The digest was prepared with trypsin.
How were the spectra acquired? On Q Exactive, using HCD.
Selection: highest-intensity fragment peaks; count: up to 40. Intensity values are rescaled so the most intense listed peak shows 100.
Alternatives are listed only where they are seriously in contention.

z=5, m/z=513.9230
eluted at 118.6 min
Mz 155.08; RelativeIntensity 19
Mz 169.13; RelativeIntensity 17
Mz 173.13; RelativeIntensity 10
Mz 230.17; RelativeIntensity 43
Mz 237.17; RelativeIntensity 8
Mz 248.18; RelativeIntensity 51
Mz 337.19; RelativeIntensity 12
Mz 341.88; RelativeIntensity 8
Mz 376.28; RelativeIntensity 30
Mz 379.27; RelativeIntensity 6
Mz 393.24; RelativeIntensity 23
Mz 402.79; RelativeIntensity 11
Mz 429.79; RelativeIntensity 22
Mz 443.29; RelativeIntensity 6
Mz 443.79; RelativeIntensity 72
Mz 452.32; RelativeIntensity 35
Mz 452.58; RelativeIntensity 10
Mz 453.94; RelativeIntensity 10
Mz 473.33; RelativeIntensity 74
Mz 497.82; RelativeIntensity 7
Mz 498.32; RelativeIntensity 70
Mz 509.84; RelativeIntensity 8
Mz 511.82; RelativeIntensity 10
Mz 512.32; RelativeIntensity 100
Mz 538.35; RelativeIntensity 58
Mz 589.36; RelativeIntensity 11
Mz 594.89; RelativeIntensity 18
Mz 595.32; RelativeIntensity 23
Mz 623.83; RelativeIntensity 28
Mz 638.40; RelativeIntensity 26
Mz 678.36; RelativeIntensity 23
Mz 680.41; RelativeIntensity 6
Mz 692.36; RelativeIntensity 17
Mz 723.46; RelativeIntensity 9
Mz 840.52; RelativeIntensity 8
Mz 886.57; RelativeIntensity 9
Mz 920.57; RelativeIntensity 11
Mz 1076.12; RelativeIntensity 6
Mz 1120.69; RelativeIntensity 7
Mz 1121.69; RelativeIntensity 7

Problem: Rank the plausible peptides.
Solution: [TMT6plex]-IK[TMT6plex]GEHPGLSIGDVAK[TMT6plex]K[TMT6plex], probability 99%

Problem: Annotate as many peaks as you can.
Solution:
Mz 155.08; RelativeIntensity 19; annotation internal-PG
Mz 169.13; RelativeIntensity 17; annotation ?
Mz 173.13; RelativeIntensity 10; annotation ?
Mz 230.17; RelativeIntensity 43; annotation intact tag
Mz 237.17; RelativeIntensity 8; annotation ?
Mz 248.18; RelativeIntensity 51; annotation ?
Mz 337.19; RelativeIntensity 12; annotation ?
Mz 341.88; RelativeIntensity 8; annotation b5 3+
Mz 376.28; RelativeIntensity 30; annotation y1
Mz 379.27; RelativeIntensity 6; annotation b3 2+
Mz 393.24; RelativeIntensity 23; annotation b7 3+
Mz 402.79; RelativeIntensity 11; annotation y3 2+
Mz 429.79; RelativeIntensity 22; annotation ?
Mz 443.29; RelativeIntensity 6; annotation ?
Mz 443.79; RelativeIntensity 72; annotation b4 2+
Mz 452.32; RelativeIntensity 35; annotation y4 2+
Mz 452.58; RelativeIntensity 10; annotation ?
Mz 453.94; RelativeIntensity 10; annotation ?
Mz 473.33; RelativeIntensity 74; annotation ?
Mz 497.82; RelativeIntensity 7; annotation ?
Mz 498.32; RelativeIntensity 70; annotation ?
Mz 509.84; RelativeIntensity 8; annotation y5 2+
Mz 511.82; RelativeIntensity 10; annotation ?
Mz 512.32; RelativeIntensity 100; annotation b5 2+
Mz 538.35; RelativeIntensity 58; annotation y6 2+
Mz 589.36; RelativeIntensity 11; annotation b7 2+
Mz 594.89; RelativeIntensity 18; annotation y7 2+
Mz 595.32; RelativeIntensity 23; annotation ?
Mz 623.83; RelativeIntensity 28; annotation ?
Mz 638.40; RelativeIntensity 26; annotation y8 2+
Mz 678.36; RelativeIntensity 23; annotation ?
Mz 680.41; RelativeIntensity 6; annotation b9-H2O 2+
Mz 692.36; RelativeIntensity 17; annotation ?
Mz 723.46; RelativeIntensity 9; annotation y10 2+
Mz 840.52; RelativeIntensity 8; annotation ?
Mz 886.57; RelativeIntensity 9; annotation b4
Mz 920.57; RelativeIntensity 11; annotation ?
Mz 1076.12; RelativeIntensity 6; annotation ?
Mz 1120.69; RelativeIntensity 7; annotation b6
Mz 1121.69; RelativeIntensity 7; annotation b6 isotope

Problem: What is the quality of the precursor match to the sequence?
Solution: Theoretical m/z = 513.9238, thus error = -1.5 ppm.

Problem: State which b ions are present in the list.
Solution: b3, b4, b5, b6 and b7.